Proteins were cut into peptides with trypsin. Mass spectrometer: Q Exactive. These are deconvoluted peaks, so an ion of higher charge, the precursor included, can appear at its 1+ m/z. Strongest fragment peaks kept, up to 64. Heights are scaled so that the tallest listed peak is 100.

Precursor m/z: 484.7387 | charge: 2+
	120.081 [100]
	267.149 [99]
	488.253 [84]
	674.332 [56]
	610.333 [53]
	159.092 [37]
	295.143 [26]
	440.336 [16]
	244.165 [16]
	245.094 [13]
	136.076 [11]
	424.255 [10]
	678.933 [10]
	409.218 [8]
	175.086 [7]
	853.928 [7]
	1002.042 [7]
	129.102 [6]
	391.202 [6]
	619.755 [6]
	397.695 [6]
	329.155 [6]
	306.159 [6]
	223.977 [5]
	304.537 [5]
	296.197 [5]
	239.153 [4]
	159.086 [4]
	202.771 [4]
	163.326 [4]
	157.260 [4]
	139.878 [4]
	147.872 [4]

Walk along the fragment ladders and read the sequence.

Precursor m/z 484.7387, charge 2+, neutral mass 967.463 Da.

Stepping through the y ions from the C-terminus, beginning from water plus a proton (19.018):
y2 244.165: +225.147 = possibly K + P (order not shown)
y3 391.202: +147.037 = M(+15.99)
y4 488.253: +97.051 = P
y5 674.332: +186.079 = W
The gap from the last y ion to the whole peptide (MH+) is 294.14, which corresponds to perhaps F + F

The steps fix [gap 294.14]WPM[+15.9949][gap 225.147], where a mass stands for residues that they leave open.

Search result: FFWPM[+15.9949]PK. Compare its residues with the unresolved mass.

- FF: calculated 294.137, observed 294.14
- PK: calculated 225.148, observed 225.147
The peptide's calculated mass is 967.463 Da.

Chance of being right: 98%
Identified fragments: 120.081 imm. F, 129.102 y1-H2O, 159.092 imm. W, 244.165 y2, 245.094 internal PM[+15.9949], 267.149 a2, 295.143 b2, 329.155 y5-NH3++, 391.202 y3, 424.255 y4-CH4SO, 488.253 y4, 610.333 y5-CH4SO, 674.332 y5